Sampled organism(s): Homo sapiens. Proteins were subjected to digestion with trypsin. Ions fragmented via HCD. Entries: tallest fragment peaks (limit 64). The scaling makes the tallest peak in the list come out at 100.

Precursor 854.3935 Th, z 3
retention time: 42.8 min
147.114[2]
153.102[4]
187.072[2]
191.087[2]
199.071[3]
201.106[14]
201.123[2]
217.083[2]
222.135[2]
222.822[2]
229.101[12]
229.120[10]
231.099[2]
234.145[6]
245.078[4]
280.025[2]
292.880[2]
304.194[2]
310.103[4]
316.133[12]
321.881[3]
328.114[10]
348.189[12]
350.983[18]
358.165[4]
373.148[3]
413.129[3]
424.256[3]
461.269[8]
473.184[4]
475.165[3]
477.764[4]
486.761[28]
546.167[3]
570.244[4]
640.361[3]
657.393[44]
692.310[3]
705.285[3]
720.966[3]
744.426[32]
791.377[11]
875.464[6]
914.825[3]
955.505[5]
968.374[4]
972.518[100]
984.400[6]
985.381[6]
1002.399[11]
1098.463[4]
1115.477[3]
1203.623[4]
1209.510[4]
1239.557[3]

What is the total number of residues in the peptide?
23 residues.

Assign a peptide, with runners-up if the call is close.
{"IDEDGENTQIEDTEPMSPVLNSK": 0.99}

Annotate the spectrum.
147.114 y1, 234.145 y2, 348.189 y3, 461.269 y4, 657.393 y6, 744.426 y7, 875.464 y8, 972.518 y9, 486.761 y9^2+, 229.120 b2, 358.165 b3, 473.184 b4, 1002.399 b9, 1115.477 b10, 222.135 y4-18^2+, 640.361 y6-17, 955.505 y9-17, 477.764 y9-18^2+, 984.400 b9-18, 985.381 b9-17, 1098.463 b10-17, 201.123 a2, 187.072 internal-GE, 199.071 internal-DT-18, 201.106 internal-PM-28, 217.083 internal-DT, 229.101 internal-PM, 231.099 internal-TE, 245.078 internal-DE, 316.133 internal-PMS, 424.256 internal-PVLN, 475.165 internal-EDTE

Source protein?
TP53-binding protein 1 (TP53BP1, Q12888), residues 536 to 558.

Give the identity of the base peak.
m/z: 972.518 | Ion: y9 | Description: the last 9 residues (PMSPVLNSK), charge 1+

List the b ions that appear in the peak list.
b2, b3, b4, b9 and b10.

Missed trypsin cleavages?
It has none.